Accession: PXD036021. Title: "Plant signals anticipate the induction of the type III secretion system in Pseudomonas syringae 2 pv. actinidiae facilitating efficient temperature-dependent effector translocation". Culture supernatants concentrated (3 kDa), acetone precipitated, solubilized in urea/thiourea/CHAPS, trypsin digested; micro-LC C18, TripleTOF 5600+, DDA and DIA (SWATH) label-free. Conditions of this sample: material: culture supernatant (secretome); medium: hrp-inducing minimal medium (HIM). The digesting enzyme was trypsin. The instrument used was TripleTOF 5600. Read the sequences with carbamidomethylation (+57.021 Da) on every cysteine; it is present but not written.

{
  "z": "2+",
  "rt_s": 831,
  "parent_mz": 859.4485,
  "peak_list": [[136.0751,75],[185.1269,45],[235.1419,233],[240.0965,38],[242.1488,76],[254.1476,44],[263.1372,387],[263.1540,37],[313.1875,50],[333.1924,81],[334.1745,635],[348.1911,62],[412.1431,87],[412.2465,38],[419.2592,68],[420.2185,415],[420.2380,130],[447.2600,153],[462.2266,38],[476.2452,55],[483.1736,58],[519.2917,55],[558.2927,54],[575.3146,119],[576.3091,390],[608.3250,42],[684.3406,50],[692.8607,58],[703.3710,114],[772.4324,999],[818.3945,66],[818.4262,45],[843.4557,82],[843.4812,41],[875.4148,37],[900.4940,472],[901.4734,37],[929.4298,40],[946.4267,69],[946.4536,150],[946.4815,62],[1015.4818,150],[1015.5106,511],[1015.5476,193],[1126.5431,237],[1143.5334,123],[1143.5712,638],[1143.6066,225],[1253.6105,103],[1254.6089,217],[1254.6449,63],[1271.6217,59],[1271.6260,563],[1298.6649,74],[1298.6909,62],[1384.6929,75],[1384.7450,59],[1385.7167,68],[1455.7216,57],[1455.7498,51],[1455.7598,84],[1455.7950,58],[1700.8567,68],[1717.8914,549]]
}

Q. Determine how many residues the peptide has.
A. 16 residues.

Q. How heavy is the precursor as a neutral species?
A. In daltons, 1716.882, from (m/z − 1.00728) × 2.

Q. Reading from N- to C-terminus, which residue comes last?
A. Lysine, K.

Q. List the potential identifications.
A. VYALQQDGAPVGVSWK
Chance of being right: 99%

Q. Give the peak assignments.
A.
* 136.0751 = imm. Y
* 185.1269 = internal AL
* 235.1419 = a2
* 242.1488 = internal LQ
* 254.1476 = internal PVG
* 263.1372 = b2
* 313.1875 = internal ALQ
* 333.1924 = y2
* 334.1745 = b3
* 348.1911 = internal YAL
* 419.2592 = a4
* 420.2185 = y3
* 447.2600 = b4
* 476.2452 = internal YALQ
* 519.2917 = y4
* 558.2927 = b5-NH3
* 575.3146 = b5
* 576.3091 = y5
* 684.3406 = y13-NH3^2+
* 692.8607 = y13^2+
* 703.3710 = b6
* 772.4324 = y7
* 818.3945 = b7
* 843.4812 = y8
* 875.4148 = b8
* 900.4940 = y9
* 929.4298 = b9-NH3
* 946.4536 = b9
* 1015.5106 = y10
* 1126.5431 = y11-NH3
* 1143.5712 = y11
* 1253.6105 = y12-H2O
* 1254.6089 = y12-NH3
* 1271.6260 = y12
* 1298.6649 = b13
* 1384.6929 = y13
* 1385.7167 = b14
* 1455.7598 = y14

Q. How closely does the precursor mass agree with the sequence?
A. Compared with the calculated m/z (859.4490), the error amounts to -0.6 ppm.

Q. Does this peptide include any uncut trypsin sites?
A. None were missed.